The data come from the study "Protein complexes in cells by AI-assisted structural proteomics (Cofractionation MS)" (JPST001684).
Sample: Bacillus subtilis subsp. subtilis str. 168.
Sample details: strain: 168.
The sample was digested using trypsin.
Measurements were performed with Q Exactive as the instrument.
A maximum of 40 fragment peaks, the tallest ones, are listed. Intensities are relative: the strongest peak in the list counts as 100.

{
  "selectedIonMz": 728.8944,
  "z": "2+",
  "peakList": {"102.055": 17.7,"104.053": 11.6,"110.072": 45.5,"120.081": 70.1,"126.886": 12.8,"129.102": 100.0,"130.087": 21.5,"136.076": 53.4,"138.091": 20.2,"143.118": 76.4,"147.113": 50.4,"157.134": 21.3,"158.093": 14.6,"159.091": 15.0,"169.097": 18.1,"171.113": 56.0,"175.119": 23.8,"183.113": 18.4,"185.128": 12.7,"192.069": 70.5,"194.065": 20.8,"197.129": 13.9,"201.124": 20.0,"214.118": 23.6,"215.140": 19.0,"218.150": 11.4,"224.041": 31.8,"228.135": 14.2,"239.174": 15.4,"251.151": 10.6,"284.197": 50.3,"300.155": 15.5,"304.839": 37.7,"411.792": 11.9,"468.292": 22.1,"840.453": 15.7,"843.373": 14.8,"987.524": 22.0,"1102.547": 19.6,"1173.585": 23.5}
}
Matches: {"GLLADFGDSIHLAK": "99%"}
Modifications: none; Calculated mass: 1455.7722 Da; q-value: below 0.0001; Taxon: Bacillus subtilis; Measured neutral mass: 1455.774 Da
Fragment matches:
* 110.072 = imm(H)
* 120.081 = imm(F)
* 129.102 = y1-H2O
* 130.087 = y1-NH3
* 143.118 = a2
* 147.113 = y1
* 157.134 = internal-LA-CO
* 171.113 = b2
* 185.128 = internal-LA
* 201.124 = y2-NH3
* 218.150 = y2
* 251.151 = internal-IH
* 284.197 = b3
* 300.155 = internal-LAD
* 468.292 = y4
* 840.453 = y8
* 987.524 = y9
* 1102.547 = y10
* 1173.585 = y11